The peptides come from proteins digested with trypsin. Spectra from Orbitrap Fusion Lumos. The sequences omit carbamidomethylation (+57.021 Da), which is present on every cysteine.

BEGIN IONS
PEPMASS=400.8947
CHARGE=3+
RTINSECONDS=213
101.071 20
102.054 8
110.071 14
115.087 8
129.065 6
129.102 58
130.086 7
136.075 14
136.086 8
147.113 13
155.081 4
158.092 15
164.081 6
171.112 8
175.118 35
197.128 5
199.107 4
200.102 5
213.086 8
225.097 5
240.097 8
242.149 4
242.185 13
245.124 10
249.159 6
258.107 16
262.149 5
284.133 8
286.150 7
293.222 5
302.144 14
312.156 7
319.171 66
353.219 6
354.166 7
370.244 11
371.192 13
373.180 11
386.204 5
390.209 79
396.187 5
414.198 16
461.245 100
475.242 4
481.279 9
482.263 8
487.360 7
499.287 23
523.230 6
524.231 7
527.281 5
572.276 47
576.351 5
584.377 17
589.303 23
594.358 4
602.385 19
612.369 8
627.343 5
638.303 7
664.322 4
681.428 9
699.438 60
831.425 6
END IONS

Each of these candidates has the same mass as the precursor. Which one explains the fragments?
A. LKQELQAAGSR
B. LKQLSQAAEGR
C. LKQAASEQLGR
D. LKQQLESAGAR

Selected: A, LKQELQAAGSR. Count of matched b and y ions: 11 for A, 4 for B, 4 for C and 5 for D.

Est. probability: 95%
What each peak is:
y5 461.245
y4 390.209
y3 319.171
y6-NH3 572.276
y1 175.118
b4 499.287
y6 589.303
imm. Q 101.071
a5 584.377
internal QE 258.107
y1-NH3 158.092
y3-NH3 302.144
b2 242.185
internal QEL 371.192
y4-NH3 373.180
b3 370.244
y2-NH3 245.124
b4-H2O 481.279
b5 612.369
b4-NH3 482.263
internal QE-H2O 240.097
imm. E 102.054
y6-H2O^2 286.150
internal AG 129.065
y8 831.425
b3-NH3 353.219
y2 262.149
internal QA 200.102
internal KQE 386.204
internal LQ 242.149
b5-H2O 594.358